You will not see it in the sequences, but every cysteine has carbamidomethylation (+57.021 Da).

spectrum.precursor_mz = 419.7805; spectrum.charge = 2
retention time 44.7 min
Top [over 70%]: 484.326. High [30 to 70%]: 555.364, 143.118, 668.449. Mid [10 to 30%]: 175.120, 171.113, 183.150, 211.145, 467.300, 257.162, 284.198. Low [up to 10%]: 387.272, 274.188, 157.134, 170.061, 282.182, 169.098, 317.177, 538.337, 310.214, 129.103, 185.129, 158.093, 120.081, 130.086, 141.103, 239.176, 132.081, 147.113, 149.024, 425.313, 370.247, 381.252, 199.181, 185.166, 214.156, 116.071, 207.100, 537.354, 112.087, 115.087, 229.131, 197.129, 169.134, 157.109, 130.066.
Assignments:
112.087: immonium R-NH3
141.103: int. AP-CO
143.118: a2
157.109: y1-H2O
157.134: int. IA-CO
158.093: y1-NH3
169.098: int. AP
171.113: b2
175.120: y1
183.150: int. PI-CO
185.129: int. IA
211.145: int. PI
257.162: y2-NH3
274.188: y2
282.182: int. IAP
284.198: b3
310.214: int. PIV
370.247: y3-NH3
381.252: int. APIV
387.272: y3
467.300: y4-NH3
484.326: y4
538.337: y5-NH3
555.364: y5
668.449: y6
Possible identities:
* GLIAPIVR | confident
Mods: none
Formula: C39H71N11O9
Matched intensity: 89%
Cleavages seen: 6 of 7
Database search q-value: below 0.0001
Source protein: F420-0--gamma-glutamyl ligase (FUT82_04200, A0A0B7GWU1)

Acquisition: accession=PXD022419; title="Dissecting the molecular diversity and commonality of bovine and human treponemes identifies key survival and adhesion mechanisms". Conditions of this sample: material: cell pellet. Proteolysis was carried out with trypsin. Instrument for these spectra: Q Exactive.